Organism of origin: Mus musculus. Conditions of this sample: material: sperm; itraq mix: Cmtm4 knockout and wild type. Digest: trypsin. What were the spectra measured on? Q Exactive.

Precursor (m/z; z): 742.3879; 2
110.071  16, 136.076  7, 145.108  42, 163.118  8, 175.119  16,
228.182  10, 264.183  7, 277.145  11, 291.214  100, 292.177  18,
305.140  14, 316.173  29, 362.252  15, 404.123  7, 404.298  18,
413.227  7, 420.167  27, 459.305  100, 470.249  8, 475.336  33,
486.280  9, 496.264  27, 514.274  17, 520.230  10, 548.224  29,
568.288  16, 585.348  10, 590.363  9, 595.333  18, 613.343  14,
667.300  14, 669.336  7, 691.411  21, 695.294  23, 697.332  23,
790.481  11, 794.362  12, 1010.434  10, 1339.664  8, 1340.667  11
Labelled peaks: y1 +K(itraq4) = 291.21; y2 +A = 362.25; y3 +P = 459.31; b1 +(itraq4)-F = 292.18; b3 +FE = 568.29; b4 +E = 697.33; a1 = 264.18; a4 = 669.34; whole tag = 145.11
Ranked matches: {"(itraq4)-FFEEVNDPAK(itraq4)": 0.99}
Mods: an iTRAQ 4-plex tag on the N-terminus and an iTRAQ 4-plex tag on K10; Calculated monoisotopic mass: 1482.7598 Da; Precursor error: +1.0 ppm; Intensity explained: 41%; Bonds covered: 6 of 9; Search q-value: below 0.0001; Taxon: Mus musculus; Precursor neutral mass: 1482.761 Da; Order not fixed by the main ion series: F2-E3, V5-D7